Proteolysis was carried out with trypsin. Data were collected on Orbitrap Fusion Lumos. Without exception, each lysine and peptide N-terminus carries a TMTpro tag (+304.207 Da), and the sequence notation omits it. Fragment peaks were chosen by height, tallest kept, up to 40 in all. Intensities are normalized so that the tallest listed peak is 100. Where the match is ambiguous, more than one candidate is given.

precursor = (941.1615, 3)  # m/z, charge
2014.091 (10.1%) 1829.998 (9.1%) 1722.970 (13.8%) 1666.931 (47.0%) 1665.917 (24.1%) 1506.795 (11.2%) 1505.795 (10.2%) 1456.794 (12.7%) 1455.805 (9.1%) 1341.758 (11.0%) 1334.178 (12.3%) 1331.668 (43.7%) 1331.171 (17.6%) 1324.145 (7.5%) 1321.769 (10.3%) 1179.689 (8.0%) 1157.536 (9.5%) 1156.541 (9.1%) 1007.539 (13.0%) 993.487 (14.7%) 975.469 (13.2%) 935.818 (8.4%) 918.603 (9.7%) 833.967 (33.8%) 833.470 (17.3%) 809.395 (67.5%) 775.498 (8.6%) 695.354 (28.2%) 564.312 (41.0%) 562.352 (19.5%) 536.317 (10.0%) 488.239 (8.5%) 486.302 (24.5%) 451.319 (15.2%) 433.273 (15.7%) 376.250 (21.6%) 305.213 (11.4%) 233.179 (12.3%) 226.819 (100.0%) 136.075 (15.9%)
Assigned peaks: 486.302 y4, 918.603 y5, 1341.758 y8, 1455.805 y9, 1665.917 y11, 833.470 y11 2+, 376.250 b1, 433.273 b2, 564.312 b3, 695.354 b4, 809.395 b5, 993.487 b7, 1156.541 b8, 975.469 b7-H2O, 536.317 a3, 562.352 EK internal, 136.075 imm(Y), 305.213 cleaved tag, 833.967 y11 2+ iso1, 1157.536 b8 iso1, 1666.931 y11 iso1
Best hit: AGMMNPSYPLNYMEKPLTR (prob. 99%)
Modified residues: only the fixed ones | Mass error: +0.2 ppm | Intensity explained: 58% | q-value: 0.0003